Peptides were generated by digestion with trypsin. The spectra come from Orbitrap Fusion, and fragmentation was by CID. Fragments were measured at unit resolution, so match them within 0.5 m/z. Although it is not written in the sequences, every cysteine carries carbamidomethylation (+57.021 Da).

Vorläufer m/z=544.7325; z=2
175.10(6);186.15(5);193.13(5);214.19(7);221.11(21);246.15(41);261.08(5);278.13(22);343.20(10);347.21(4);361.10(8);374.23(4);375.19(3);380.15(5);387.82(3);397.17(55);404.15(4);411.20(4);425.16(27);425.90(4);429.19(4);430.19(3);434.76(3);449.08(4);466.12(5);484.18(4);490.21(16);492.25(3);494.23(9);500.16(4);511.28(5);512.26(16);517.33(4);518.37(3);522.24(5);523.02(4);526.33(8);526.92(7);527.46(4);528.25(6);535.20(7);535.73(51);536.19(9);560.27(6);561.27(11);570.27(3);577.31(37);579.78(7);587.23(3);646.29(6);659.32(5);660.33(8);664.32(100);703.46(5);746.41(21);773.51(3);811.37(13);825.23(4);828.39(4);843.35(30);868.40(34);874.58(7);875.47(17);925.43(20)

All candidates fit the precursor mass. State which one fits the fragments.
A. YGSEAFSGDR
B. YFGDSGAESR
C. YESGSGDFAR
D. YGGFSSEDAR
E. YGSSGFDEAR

Choice D, YGGFSSEDAR. Ion types: b and y; matched: 6 for A, 4 for B, 5 for C, 15 for D and 10 for E.

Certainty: firm
What each peak is: y1 at 175.10; a2 at 193.13; b2 at 221.11; y2 at 246.15; b3 at 278.13; y3-H2O at 343.20; y3 at 361.10; a4 or y7-H2O 2+ at 397.17; b4 at 425.16; y8 2+ at 434.76; y4 at 490.21; b5-H2O at 494.23; b5 at 512.26; parent-H2O 2+ at 535.73; y5-NH3 at 560.27; y5 at 577.31; y6-H2O at 646.29; y6 at 664.32; y7 at 811.37; b8-H2O at 825.23; b8 at 843.35; y8 at 868.40; y9 at 925.43